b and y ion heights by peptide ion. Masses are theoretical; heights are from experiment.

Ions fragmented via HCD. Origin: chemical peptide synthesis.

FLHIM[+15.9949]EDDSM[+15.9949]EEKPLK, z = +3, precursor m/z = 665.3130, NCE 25
147.11 / 40 = y1
260.20 / 6 = y2
261.16 / 21 = b2
307.70 / 5 = y5++
329.67 / 2 = b5++
357.25 / 47 = y3
372.22 / 3 = y6++
398.22 / 78 = b3
445.74 / 17 = y7++
451.71 / 10 = b7++
485.34 / 27 = y4
489.25 / 88 = y8++
509.22 / 9 = b8++
511.30 / 24 = b4
546.77 / 30 = y9++
552.74 / 13 = b9++
604.28 / 13 = y10++
614.39 / 27 = y5
626.25 / 7 = b10++
658.34 / 11 = b5
668.80 / 12 = y11++
690.78 / 14 = b11++
742.32 / 47 = y12++
743.43 / 47 = y6
755.30 / 10 = b12++
787.38 / 8 = b6
798.86 / 80 = y13++
819.34 / 8 = b13++
867.39 / 100 = y14++
890.47 / 11 = y7
902.41 / 16 = b7
923.93 / 4 = y15++
924.41 / 46 = b15++
977.50 / 5 = y8
1017.43 / 36 = b8
1092.52 / 4 = y9
1104.47 / 14 = b9
1251.50 / 6 = b10
1380.54 / 3 = b11
1509.59 / 9 = b12

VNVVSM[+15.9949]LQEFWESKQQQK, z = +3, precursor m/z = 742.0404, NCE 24
147.11 / 6 = y1
214.12 / 73 = b2
313.19 / 45 = b3
412.26 / 11 = b4
669.33 / 5 = y10++
746.42 / 4 = y6
789.90 / 6 = y12++
863.42 / 13 = y13++
906.93 / 100 = y14++
956.47 / 91 = y15++
1006.00 / 52 = y16++
1063.02 / 16 = y17++

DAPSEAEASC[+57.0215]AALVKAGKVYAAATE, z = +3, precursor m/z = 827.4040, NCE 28
148.06 / 35 = y1
187.07 / 22 = b2
249.11 / 66 = y2
284.12 / 16 = b3
320.15 / 9 = y3
391.18 / 7 = y4
462.22 / 7 = y5
500.20 / 13 = b5
571.24 / 11 = b6
604.34 / 6 = y12++
625.28 / 11 = y6
786.37 / 9 = b16++
811.93 / 20 = y16++
855.45 / 50 = y17++
890.97 / 54 = y18++
909.47 / 16 = y9
955.49 / 69 = y19++
980.50 / 23 = y10
991.01 / 100 = y20++
1055.53 / 45 = y21++
1099.04 / 63 = y22++
1108.60 / 30 = y11
1147.57 / 35 = y23++

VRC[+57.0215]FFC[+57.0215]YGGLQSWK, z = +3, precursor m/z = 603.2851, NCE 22
147.11 / 9 = y1
256.18 / 2 = b2
274.64 / 1 = y4++
282.14 / 2 = b4++
331.19 / 4 = y5++
333.19 / 5 = y2
355.68 / 9 = b5++
359.70 / 3 = y6++
388.21 / 13 = y7++
416.21 / 1 = b3
420.22 / 14 = y3
435.69 / 35 = b6++
469.74 / 23 = y8++
517.22 / 16 = b7++
545.73 / 11 = b8++
548.28 / 18 = y4
549.76 / 14 = y9++
563.28 / 16 = b4
574.24 / 6 = b9++
623.29 / 4 = y10++
630.79 / 4 = b10++
661.37 / 8 = y5
694.82 / 2 = b11++
710.34 / 35 = b5
718.39 / 33 = y6
738.33 / 3 = b12++
775.41 / 100 = y7
776.84 / 1 = y12++
831.37 / 2 = b13++
870.37 / 31 = b6
938.47 / 50 = y8
1033.44 / 7 = b7
1090.46 / 2 = b8
1098.50 / 13 = y9
1147.48 / 5 = b9
1260.57 / 1 = b10

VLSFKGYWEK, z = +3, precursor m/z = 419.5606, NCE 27
147.11 / 17 = y1
213.16 / 13 = b2
276.16 / 5 = y2
300.19 / 1 = b3
405.71 / 22 = y6++
462.23 / 7 = y3
479.25 / 15 = y7++
522.76 / 100 = y8++
579.30 / 57 = y9++
625.30 / 4 = y4
682.32 / 48 = y5
810.41 / 30 = y6
957.48 / 7 = y7
1044.51 / 4 = y8

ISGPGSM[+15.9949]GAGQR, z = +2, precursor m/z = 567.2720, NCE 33
175.12 / 5 = y1
201.12 / 6 = b2
258.14 / 1 = b3
303.18 / 1 = y2
360.20 / 7 = y3
361.67 / 1 = y7++
390.18 / 2 = y8++
431.24 / 3 = y4
438.70 / 100 = y9++
467.21 / 86 = y10++
488.26 / 20 = y5
510.73 / 25 = y11++
635.29 / 11 = y6
722.33 / 13 = y7
779.35 / 16 = y8
876.40 / 9 = y9
933.42 / 17 = y10
1020.45 / 15 = y11

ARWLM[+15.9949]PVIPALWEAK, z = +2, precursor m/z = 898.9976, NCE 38
147.11 / 49 = y1
218.15 / 100 = y2
228.15 / 12 = b2
347.19 / 21 = y3
435.74 / 14 = b7++
492.28 / 15 = b8++
527.31 / 10 = b4
533.27 / 36 = y4
540.80 / 7 = b9++
646.36 / 14 = y5
674.34 / 37 = b5
717.39 / 4 = y6
814.45 / 35 = y7
870.47 / 26 = b7
927.53 / 4 = y8
983.55 / 53 = b8
1123.65 / 14 = y10
1151.64 / 26 = b10
1264.72 / 40 = b11
1579.85 / 4 = b13

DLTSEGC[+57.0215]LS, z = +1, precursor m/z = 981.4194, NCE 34
219.13 / 23 = y2
229.12 / 100 = b2
330.17 / 73 = b3
379.16 / 22 = y3
417.20 / 14 = b4
436.19 / 6 = y4
546.24 / 23 = b5
565.23 / 5 = y5
603.26 / 24 = b6
652.26 / 6 = y6
753.31 / 3 = y7
763.29 / 13 = b7
876.38 / 2 = b8

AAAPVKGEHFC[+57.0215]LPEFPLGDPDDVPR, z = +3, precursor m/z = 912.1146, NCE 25
143.08 / 8 = b2
175.12 / 8 = y1
214.12 / 11 = b3
272.17 / 8 = y2
371.24 / 17 = y3
410.24 / 5 = b5
431.23 / 5 = b9++
486.27 / 10 = y4
504.77 / 8 = b10++
540.77 / 44 = y10++
584.78 / 44 = b11++
614.30 / 23 = y11++
641.32 / 65 = b12++
698.35 / 71 = y6
727.35 / 62 = y13++
754.37 / 42 = b14++
783.89 / 6 = y14++
813.37 / 11 = y7
827.91 / 71 = b15++
861.46 / 8 = b9
870.40 / 22 = y8
876.43 / 10 = b16++
932.97 / 9 = b17++
961.49 / 10 = b18++
983.48 / 15 = y9
1008.53 / 10 = b10
1019.00 / 23 = b19++
1080.53 / 100 = y10
1168.56 / 11 = b11
1212.59 / 11 = y21++
1227.60 / 15 = y11
1261.11 / 8 = y22++
1281.64 / 38 = b12
1453.70 / 48 = y13
1566.78 / 5 = y14
1654.80 / 8 = b15

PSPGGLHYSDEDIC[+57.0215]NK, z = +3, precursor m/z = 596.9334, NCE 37
131.08 / 11 = y2++
147.11 / 66 = y1
185.09 / 100 = b2
261.16 / 58 = y2
421.19 / 59 = y3
509.27 / 11 = b6
534.27 / 35 = y4
649.30 / 22 = y5
754.33 / 16 = y13++
778.34 / 11 = y6
802.85 / 31 = y14++
896.43 / 21 = b9
980.40 / 43 = y8
1143.46 / 26 = y9

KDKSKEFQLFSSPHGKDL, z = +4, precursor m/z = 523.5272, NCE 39
132.10 / 56 = y1
244.13 / 52 = b2
247.13 / 17 = y2
285.16 / 31 = y5++
294.18 / 7 = b5++
333.68 / 39 = y6++
358.70 / 8 = b6++
372.22 / 11 = b3
375.22 / 22 = y3
377.20 / 17 = y7++
410.22 / 5 = y11+++
420.71 / 14 = y8++
432.25 / 100 = y4
459.26 / 19 = b4
494.25 / 24 = y9++
496.26 / 24 = b8++
550.79 / 7 = y10++
552.81 / 20 = b9++
569.30 / 87 = y5
587.35 / 12 = b5
626.34 / 5 = b10++
666.36 / 88 = y6
716.39 / 13 = b6
753.39 / 32 = y7
840.42 / 48 = y8
987.49 / 43 = y9
991.52 / 8 = b8
1100.57 / 13 = y10

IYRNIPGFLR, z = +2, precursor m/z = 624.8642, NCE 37
175.12 / 80 = y1
277.15 / 12 = b2
288.20 / 5 = y2
295.18 / 1 = y5++
330.70 / 1 = b5++
407.73 / 3 = b7++
433.26 / 19 = b3
435.27 / 3 = y3
481.27 / 4 = b8++
486.79 / 12 = y8++
492.29 / 7 = y4
547.30 / 24 = b4
568.32 / 12 = y9++
589.35 / 100 = y5
660.38 / 27 = b5
702.43 / 20 = y6
757.44 / 1 = b6
814.46 / 30 = b7
816.47 / 45 = y7
961.53 / 32 = b8
1074.61 / 10 = b9